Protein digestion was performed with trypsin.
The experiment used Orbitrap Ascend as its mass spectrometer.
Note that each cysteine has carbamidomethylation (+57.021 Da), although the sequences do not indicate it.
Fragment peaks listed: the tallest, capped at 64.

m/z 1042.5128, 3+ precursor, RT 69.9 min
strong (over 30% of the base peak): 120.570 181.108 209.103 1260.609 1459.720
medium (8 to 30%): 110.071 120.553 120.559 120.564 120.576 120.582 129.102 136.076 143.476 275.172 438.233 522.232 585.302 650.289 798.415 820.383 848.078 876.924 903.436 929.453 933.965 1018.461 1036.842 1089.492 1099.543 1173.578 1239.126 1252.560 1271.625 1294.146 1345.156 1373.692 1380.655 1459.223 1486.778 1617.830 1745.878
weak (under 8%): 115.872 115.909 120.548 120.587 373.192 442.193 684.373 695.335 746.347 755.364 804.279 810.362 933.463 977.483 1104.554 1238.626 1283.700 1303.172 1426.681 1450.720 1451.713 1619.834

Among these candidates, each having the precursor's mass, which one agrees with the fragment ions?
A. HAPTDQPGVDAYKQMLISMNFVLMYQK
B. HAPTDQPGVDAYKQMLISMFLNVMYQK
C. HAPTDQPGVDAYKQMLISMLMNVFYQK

Answer: C, HAPTDQPGVDAYKQMLISMLMNVFYQK. The number of matched b and y ions is 22 for A, 21 for B and 25 for C.

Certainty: 99%
Annotation: 110.071 imm. H | 129.102 y1-18 | 136.076 imm. Y | 181.108 a2 | 209.103 b2 | 275.172 y2 | 373.192 internal-QML | 438.233 y3 | 442.193 internal-PTDQ | 522.232 b5 | 585.302 y4 | 650.289 b6 | 684.373 y5 | 746.347 b14-17^2+ | 798.415 y6 | 820.383 b15^2+ | 876.924 b16^2+ | 903.436 b9 | 929.453 y7 | 933.463 b17^2+ | 1018.461 b10 | 1036.842 parent-17^3+ | 1089.492 b11 | 1173.578 y9 | 1238.626 y21^2+ | 1239.126 y21^2+ iso1 | 1252.560 b12 | 1260.609 y10 | 1294.146 y22-17^2+ | 1373.692 y11 | 1380.655 b13 | 1450.720 y25-17^2+ | 1459.223 y25^2+ | 1459.720 y25^2+ iso1 | 1486.778 y12 | 1617.830 y13 | 1745.878 y14